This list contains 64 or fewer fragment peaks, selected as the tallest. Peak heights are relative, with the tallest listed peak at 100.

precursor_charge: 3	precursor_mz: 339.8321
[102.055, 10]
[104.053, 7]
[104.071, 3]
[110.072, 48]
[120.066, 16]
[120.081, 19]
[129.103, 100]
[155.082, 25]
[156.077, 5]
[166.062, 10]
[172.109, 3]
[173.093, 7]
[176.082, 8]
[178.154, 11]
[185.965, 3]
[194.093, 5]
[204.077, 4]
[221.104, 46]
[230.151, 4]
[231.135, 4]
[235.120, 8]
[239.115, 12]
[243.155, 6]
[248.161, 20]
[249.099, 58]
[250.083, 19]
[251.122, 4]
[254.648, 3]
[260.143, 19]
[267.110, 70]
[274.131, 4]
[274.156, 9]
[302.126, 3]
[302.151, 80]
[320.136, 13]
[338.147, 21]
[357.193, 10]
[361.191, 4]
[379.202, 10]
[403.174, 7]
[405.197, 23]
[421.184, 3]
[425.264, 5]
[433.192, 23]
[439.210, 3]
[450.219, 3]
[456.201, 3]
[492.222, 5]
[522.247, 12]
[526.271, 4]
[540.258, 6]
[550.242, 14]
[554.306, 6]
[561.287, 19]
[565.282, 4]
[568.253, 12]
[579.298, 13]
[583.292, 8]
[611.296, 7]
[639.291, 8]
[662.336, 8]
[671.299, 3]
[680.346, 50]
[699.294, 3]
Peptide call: AEHPGFMKT
Certainty: confident, 99%
Monoisotopic mass: 1016.4750 Da
Explained intensity: 42%
Cleavages seen: 6 of 8
Protein match: CCR4-NOT transcription complex subunit 10 (CNOT10, Q9H9A5)
Residues: 279-287
Neutral mass: 1016.474 Da
Assignments:
[102.055, 10] (y1-H2O)
[104.053, 7] (imm. M)
[104.071, 3] (?)
[110.072, 48] (imm. H)
[120.066, 16] (y1)
[120.081, 19] (imm. F)
[129.103, 100] (?)
[155.082, 25] (?)
[156.077, 5] (?)
[166.062, 10] (?)
[172.109, 3] (?)
[173.093, 7] (a2)
[176.082, 8] (?)
[178.154, 11] (?)
[185.965, 3] (?)
[194.093, 5] (?)
[204.077, 4] (?)
[221.104, 46] (?)
[230.151, 4] (y2-H2O)
[231.135, 4] (y2-NH3)
[235.120, 8] (?)
[239.115, 12] (?)
[243.155, 6] (?)
[248.161, 20] (y2)
[249.099, 58] (?)
[250.083, 19] (?)
[251.122, 4] (?)
[254.648, 3] (?)
[260.143, 19] (?)
[267.110, 70] (?)
[274.131, 4] (?)
[274.156, 9] (?)
[302.126, 3] (?)
[302.151, 80] (internal PGF)
[320.136, 13] (b3-H2O)
[338.147, 21] (b3)
[357.193, 10] (?)
[361.191, 4] (y3-H2O)
[379.202, 10] (y3)
[403.174, 7] (?)
[405.197, 23] (?)
[421.184, 3] (internal EHPG)
[425.264, 5] (?)
[433.192, 23] (internal PGFM)
[439.210, 3] (internal HPGF)
[450.219, 3] (?)
[456.201, 3] (?)
[492.222, 5] (b5)
[522.247, 12] (?)
[526.271, 4] (y4)
[540.258, 6] (?)
[550.242, 14] (?)
[554.306, 6] (?)
[561.287, 19] (internal PGFMK)
[565.282, 4] (y5-H2O)
[568.253, 12] (?)
[579.298, 13] (?)
[583.292, 8] (y5)
[611.296, 7] (a6)
[639.291, 8] (b6)
[662.336, 8] (y6-H2O)
[671.299, 3] (?)
[680.346, 50] (y6)
[699.294, 3] (?)

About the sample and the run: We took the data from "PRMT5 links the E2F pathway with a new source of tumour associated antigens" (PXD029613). The sample under study is from Homo sapiens. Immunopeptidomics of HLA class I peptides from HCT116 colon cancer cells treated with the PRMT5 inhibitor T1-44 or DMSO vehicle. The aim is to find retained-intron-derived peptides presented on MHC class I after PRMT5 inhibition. Sample details: strain: HCT116; material: colon cancer cells. No protease step here; the peptides were measured undigested. Instrument used: Orbitrap Fusion Lumos.